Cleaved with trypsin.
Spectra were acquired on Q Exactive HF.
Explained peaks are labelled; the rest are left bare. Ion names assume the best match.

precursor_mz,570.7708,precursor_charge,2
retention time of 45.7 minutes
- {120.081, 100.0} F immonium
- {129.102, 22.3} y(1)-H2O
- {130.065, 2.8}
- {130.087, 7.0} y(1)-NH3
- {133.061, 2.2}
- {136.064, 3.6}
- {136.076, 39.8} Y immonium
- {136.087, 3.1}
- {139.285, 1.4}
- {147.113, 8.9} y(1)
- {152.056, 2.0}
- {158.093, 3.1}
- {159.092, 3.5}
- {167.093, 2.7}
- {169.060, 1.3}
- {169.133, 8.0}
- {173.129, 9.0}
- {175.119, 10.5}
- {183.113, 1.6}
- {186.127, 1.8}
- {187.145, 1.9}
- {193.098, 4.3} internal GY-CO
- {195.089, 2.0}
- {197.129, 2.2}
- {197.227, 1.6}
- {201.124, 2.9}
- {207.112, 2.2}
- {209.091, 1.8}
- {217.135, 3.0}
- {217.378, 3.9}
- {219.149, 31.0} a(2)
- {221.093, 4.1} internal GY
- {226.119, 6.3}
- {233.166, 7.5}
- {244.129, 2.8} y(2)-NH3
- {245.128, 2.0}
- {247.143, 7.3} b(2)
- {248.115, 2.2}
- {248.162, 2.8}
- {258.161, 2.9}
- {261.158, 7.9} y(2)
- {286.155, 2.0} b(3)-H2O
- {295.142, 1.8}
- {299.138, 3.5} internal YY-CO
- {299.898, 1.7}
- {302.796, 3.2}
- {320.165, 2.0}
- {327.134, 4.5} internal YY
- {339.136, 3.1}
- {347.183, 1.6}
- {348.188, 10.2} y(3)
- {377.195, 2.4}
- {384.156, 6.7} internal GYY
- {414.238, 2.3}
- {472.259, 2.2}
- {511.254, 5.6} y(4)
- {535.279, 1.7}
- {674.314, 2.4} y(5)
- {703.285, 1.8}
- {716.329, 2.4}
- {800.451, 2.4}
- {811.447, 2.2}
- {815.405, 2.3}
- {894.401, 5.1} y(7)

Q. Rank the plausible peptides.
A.
* FVGYYYSNK 0.99